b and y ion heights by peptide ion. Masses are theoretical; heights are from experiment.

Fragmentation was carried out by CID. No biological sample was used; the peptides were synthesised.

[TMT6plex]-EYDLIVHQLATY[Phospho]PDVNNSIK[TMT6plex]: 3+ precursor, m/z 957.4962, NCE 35
359.213 5 b(1)
376.276 22 y(1)
489.360 7 y(2)
509.790 1 y(7)++
522.276 3 b(2)
550.303 14 b(7)++
558.317 15 y(8)++
576.392 9 y(3)
614.332 70 b(8)++
637.303 22 b(3)
670.874 73 b(9)++
679.831 5 y(9)++
690.435 11 y(4)
706.393 81 b(10)++
730.355 4 y(10)++
750.387 13 b(4)
756.917 11 b(11)++
765.874 6 y(11)++
804.478 20 y(5)
822.416 8 y(12)++
863.471 36 b(5)
878.431 35 b(12)++
886.445 14 y(13)++
903.546 50 y(6)
926.958 26 b(13)++
962.540 28 b(6)
984.471 21 b(14)++
1004.509 7 y(15)++
1018.573 6 y(7)
1034.005 6 b(15)++
1061.051 6 y(16)++
1091.027 10 b(16)++
1099.599 16 b(7)
1115.626 100 y(8)
1117.593 24 y(17)++
1148.048 6 b(17)++
1175.106 5 y(18)++
1191.564 6 b(18)++
1227.657 10 b(8)
1248.106 6 b(19)++
1256.638 5 y(19)++
1340.741 13 b(9)
1358.656 21 y(9)
1411.778 4 b(10)
1459.703 27 y(10)
1512.826 7 b(11)
1530.740 18 y(11)
1643.824 5 y(12)
1755.856 7 b(12)

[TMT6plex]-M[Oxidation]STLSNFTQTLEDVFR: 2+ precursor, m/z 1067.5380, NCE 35
421.256 33 y(3)
879.457 33 y(7)
1026.513 100 b(7)
1255.619 17 b(9)
1456.707 33 y(12)
1713.820 17 b(13)

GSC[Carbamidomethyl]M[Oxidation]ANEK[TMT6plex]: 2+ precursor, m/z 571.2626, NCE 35
305.091 4 b(3)
376.276 100 y(1)
419.221 10 y(5)++
452.127 20 b(4)
499.236 75 y(6)++
505.318 68 y(2)
523.164 37 b(5)
542.752 16 y(7)++
619.361 62 y(3)
637.207 10 b(6)
690.398 38 y(4)
766.249 20 b(7)
837.434 27 y(5)

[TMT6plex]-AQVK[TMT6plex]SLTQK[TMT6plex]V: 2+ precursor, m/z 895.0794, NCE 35
301.207 5 b(1)
429.266 12 b(2)
452.787 2 y(6)++
475.344 13 y(2)
486.816 2 b(5)++
528.334 7 b(3)
543.358 3 b(6)++
593.882 7 b(7)++
603.403 9 y(3)
631.416 10 y(7)++
657.911 13 b(8)++
680.950 14 y(8)++
704.450 24 y(4)
744.979 31 y(9)++
817.534 38 y(5)
836.540 100 b(9)++
885.592 37 b(4)
904.567 18 y(6)
972.624 7 b(5)
1085.708 15 b(6)
1186.756 7 b(7)
1261.824 21 y(7)
1314.815 10 b(8)
1360.893 7 y(8)
1488.951 6 y(9)

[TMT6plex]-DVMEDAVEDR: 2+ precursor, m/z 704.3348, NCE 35
290.146 17 y(2)
345.197 17 b(1)
419.188 3 y(3)
444.266 11 b(2)
518.257 4 y(4)
575.306 13 b(3)
589.294 100 y(5)
819.376 91 b(5)
833.364 6 y(7)
890.413 14 b(6)
964.404 12 y(8)
989.481 18 b(7)
1063.472 15 y(9)
1118.524 39 b(8)
1233.551 40 b(9)

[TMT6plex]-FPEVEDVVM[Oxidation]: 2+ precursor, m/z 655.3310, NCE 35
265.122 43 y(2)
364.190 4 y(3)
377.239 11 b(1)
474.291 3 b(2)
479.217 8 y(4)
603.334 8 b(3)
608.260 21 y(5)
702.402 24 b(4)
707.328 3 y(6)
831.445 12 b(5)
933.423 6 y(8)
946.472 22 b(6)
1045.540 99 b(7)
1144.609 100 b(8)

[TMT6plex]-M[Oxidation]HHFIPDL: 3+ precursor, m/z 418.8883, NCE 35
132.102 3 y(1)
247.129 1 y(2)
326.165 4 b(3)++
344.182 12 y(3)
399.700 4 b(4)++
456.242 34 b(5)++
457.266 18 y(4)
504.768 3 b(6)++
514.265 3 b(2)
562.281 100 b(7)++

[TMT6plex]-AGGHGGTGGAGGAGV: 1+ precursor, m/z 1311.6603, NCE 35
415.250 8 b(3)
545.268 1 y(8)
552.309 49 b(4)
609.331 33 b(5)
646.315 3 y(9)
666.352 24 b(6)
703.337 3 y(10)
760.358 13 y(11)
767.400 22 b(7)
824.421 25 b(8)
881.443 48 b(9)
897.417 34 y(12)
952.480 77 b(10)
954.439 17 y(13)
1009.501 57 b(11)
1011.460 55 y(14)
1066.523 56 b(12)
1137.560 100 b(13)
1194.581 65 b(14)